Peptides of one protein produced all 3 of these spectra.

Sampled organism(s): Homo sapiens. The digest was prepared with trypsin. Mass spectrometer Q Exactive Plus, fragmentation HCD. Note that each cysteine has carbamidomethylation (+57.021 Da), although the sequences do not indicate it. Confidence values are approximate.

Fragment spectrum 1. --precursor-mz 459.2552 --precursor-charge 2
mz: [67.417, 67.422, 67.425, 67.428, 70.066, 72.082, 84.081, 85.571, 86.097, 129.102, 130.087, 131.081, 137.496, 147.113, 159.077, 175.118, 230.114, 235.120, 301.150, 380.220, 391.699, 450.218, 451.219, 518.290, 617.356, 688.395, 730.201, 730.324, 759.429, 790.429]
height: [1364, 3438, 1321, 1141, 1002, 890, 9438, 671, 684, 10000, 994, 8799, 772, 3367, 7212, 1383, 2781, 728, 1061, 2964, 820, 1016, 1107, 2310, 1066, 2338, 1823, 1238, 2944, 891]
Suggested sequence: SAAAVKNEK, confident, 99%
Peak assignments: {"72.082": "Imm-V", "84.081": "Imm-K-NH3", "129.102": "y1-H2O", "130.087": "y1-NH3", "131.081": "a2", "147.113": "y1", "159.077": "b2", "230.114": "b3", "301.150": "b4", "380.220": "y7++", "518.290": "y4", "617.356": "y5", "688.395": "y6", "759.429": "y7"}

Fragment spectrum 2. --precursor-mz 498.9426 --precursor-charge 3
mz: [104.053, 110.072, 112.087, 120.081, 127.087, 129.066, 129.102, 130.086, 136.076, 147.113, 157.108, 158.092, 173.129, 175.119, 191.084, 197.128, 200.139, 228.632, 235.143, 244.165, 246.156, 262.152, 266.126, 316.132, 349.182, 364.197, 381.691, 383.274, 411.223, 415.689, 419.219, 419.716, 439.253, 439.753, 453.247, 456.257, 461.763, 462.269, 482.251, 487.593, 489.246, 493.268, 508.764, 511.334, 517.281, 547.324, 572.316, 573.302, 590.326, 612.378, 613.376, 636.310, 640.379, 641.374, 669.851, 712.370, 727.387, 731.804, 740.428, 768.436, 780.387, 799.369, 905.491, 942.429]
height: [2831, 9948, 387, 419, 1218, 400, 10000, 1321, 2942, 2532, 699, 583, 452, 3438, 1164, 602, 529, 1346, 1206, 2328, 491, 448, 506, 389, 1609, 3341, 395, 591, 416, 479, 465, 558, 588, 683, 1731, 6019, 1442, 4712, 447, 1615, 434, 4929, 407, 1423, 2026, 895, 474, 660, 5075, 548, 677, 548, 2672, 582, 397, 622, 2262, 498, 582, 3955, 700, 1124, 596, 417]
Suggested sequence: RLLQEQHQLSSR, confident, 99%
Peak assignments: {"110.072": "Imm-H", "112.087": "Imm-R-NH3", "127.087": "b2-NH3++", "157.108": "y1-H2O", "158.092": "y1-NH3", "175.119": "y1", "262.152": "y2", "266.126": "int. QH", "349.182": "y3", "364.197": "y6++", "383.274": "b3", "419.219": "y7-H2O++", "419.716": "y7-NH3++", "453.247": "b7++", "462.269": "y4", "493.268": "p-NH3+++", "508.764": "b8-NH3++", "511.334": "b4", "517.281": "b8++", "572.316": "y5-H2O", "573.302": "y5-NH3", "590.326": "y5", "640.379": "b5", "669.851": "y11++", "727.387": "y6", "768.436": "b6", "905.491": "b7"}

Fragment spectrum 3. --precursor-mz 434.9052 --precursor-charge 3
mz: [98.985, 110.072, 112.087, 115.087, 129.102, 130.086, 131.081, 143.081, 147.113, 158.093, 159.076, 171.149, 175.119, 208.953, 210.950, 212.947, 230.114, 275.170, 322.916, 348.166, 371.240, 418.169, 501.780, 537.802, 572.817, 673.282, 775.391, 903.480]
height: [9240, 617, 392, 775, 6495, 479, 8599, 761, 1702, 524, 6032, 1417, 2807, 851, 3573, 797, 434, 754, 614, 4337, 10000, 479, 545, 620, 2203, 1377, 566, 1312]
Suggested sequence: SAAAVKNEKEQK, confident, 99%
Peak assignments: {"129.102": "y1-H2O", "130.086": "y1-NH3", "131.081": "a2", "147.113": "y1", "159.076": "b2", "230.114": "b3", "275.170": "y2", "501.780": "y8++", "572.817": "y10++", "775.391": "y6", "903.480": "y7"}

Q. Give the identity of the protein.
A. E3 ubiquitin-protein ligase RNF213 (RNF213, Q63HN8).